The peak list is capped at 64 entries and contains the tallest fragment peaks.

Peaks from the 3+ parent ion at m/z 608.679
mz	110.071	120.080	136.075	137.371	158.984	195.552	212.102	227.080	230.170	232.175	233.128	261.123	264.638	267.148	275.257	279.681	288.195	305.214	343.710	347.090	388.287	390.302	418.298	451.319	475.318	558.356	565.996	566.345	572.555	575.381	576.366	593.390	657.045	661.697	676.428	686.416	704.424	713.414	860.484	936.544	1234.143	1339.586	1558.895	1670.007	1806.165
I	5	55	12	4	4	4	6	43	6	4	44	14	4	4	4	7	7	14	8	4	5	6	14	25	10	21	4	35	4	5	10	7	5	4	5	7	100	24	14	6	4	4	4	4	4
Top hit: [+304.2071]-LGTQPYFFDK[+304.2071], 99%
Modified residues: a TMTpro tag on the N-terminus and a TMTpro tag on K10
Chemical formula: C75[13C]14H132N14[15N]4O22
Theoretical neutral mass: 1823.0115 Da
Bond coverage: 8 of 9
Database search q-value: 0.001
Organism: Rattus norvegicus
Residues the ladder does not order: P5-Y6
Ion assignments:
  704.42 b4
  120.08 F immonium
  233.13 int PY-CO
  566.35 y2
  451.32 y1
  713.41 y3
  558.36 b3-H2O
  305.21 cleaved tag
  261.12 int PY
  860.48 y4
  418.30 b1
  136.08 Y immonium
  475.32 b2
  576.37 b3
  686.42 b4-H2O
  390.30 a1
  676.43 a4

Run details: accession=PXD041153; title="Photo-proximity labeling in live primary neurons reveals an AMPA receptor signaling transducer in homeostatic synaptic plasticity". Organism of origin: Rattus norvegicus. Antibody-directed photo-proximity biotinylation in live neurons, streptavidin enrichment, digestion, TMT labelling and fractionation; nanoLC C18 120 min gradient on Orbitrap Exploris 480 with FAIMS (-50/-57/-64 V), positive DDA, HCD. The sample: material: primary neurons. enzyme=trypsin. Tandem mass spectra were obtained on Orbitrap Exploris 480. Fragment m/z values are singly charged equivalents where a charge could be assigned, and as recorded otherwise.